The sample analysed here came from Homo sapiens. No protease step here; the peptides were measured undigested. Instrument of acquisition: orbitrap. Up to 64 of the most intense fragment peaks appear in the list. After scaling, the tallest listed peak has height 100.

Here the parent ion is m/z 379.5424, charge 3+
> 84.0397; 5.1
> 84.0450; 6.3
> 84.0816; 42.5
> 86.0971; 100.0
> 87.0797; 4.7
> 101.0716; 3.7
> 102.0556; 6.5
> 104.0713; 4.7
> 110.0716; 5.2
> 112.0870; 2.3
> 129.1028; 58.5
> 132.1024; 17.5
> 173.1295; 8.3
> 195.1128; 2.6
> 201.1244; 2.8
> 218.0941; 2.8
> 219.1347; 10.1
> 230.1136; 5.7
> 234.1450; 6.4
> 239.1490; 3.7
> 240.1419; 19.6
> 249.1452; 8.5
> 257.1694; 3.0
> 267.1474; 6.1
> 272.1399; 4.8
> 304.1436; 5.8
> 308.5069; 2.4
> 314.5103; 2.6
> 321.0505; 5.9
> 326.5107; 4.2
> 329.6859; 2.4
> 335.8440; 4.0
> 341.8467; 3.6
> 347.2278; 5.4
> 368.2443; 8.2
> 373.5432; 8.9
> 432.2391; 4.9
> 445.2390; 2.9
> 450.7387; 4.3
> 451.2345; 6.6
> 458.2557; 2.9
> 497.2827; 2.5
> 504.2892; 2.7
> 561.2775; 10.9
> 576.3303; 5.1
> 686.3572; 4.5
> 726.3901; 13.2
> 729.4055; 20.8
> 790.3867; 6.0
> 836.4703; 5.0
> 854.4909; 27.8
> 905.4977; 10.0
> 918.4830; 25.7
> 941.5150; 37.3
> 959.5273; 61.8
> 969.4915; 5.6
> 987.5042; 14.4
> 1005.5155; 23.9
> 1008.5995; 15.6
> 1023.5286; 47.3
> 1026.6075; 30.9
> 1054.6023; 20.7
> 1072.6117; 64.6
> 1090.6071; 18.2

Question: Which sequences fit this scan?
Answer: RM[+15.9949]KETQKSI
Certainty: 0.99

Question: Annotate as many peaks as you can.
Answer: immonium E-H2O = 84.0450, immonium K-NH3 = 84.0816, immonium L/I = 86.0971, immonium Q = 101.0716, immonium E = 102.0556, immonium R-NH3 = 112.0870, y1 = 132.1024, y2-H2O = 201.1244, y2 = 219.1347, b4-H2O++ = 272.1399, b2 = 304.1436, y3 = 347.2278, precursor-H2O+++ = 373.5432, b3 = 432.2391, int(TQKS) = 445.2390, b7-H2O++ = 450.7387, b7-NH3++ = 451.2345, y4-NH3 = 458.2557, b4-CH4SO = 497.2827, b4 = 561.2775, y5 = 576.3303, b6-CH4SO = 726.3901, b6 = 790.3867, b7 = 918.4830, b8-CH4SO = 941.5150, b8-H2O = 987.5042, b8 = 1005.5155

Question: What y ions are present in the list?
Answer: y1, y2, y3 and y5.